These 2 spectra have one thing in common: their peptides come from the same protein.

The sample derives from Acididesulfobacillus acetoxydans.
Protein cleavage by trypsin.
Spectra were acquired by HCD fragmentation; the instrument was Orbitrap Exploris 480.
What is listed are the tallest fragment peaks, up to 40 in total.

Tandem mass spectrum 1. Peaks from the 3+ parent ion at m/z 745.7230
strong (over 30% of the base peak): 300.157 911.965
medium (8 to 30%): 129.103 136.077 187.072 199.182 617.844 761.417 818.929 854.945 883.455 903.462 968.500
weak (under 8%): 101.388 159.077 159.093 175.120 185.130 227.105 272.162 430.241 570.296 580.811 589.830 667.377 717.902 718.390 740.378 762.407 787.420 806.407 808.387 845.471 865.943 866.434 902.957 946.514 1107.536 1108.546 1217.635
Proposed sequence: DALIGEDSTVGPFAYLRPGTR
Chance of being right: 99%
What each peak is: y1 175.12 | y4 430.24 | y11(2+) 617.84 | y12(2+) 667.38 | y13(2+) 717.90 | y14(2+) 761.42 | y15(2+) 818.93 | y16(2+) 883.46 | y17(2+) 911.97 | y18(2+) 968.50 | b2 187.07 | b3 300.16 | b17(2+) 903.46 | y7-NH3 845.47 | y10-NH3(2+) 580.81 | y11-NH3 1217.64 | y17-H2O(2+) 902.96 | a2 159.08 | a3 272.16 | int. AL 185.13 | immonium Y 136.08

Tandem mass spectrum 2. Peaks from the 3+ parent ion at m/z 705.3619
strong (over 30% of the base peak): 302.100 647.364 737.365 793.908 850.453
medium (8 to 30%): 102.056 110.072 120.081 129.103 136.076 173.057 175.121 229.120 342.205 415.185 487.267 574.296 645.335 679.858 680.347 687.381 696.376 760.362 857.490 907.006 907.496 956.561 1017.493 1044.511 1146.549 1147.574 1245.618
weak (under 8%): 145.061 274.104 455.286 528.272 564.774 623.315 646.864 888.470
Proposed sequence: DGEILLDIVEEKDASPSQR
Chance of being right: 99%
What each peak is: y1 175.12 | y4 487.27 | y5 574.30 | y6 645.34 | y7 760.36 | y8 888.47 | y9 1017.49 | y10 1146.55 | y11 1245.62 | y11(2+) 623.32 | y12(2+) 679.86 | y13(2+) 737.37 | y14(2+) 793.91 | y15(2+) 850.45 | y16(2+) 907.01 | b2 173.06 | b3 302.10 | b4 415.19 | b5 528.27 | y10-H2O(2+) 564.77 | a2 145.06 | a3 274.10 | int. LD 229.12 | int. LLD 342.21 | int. ILLD 455.29 | immonium E 102.06

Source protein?
Bifunctional protein GlmU (glmU, A0A8S0WVV4).

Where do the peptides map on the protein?
DGEILLDIVEEKDASPSQR (144-162), DALIGEDSTVGPFAYLRPGTR (315-335).

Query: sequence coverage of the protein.
The sequence coverage is 40 of 453 residues, equal to 9%.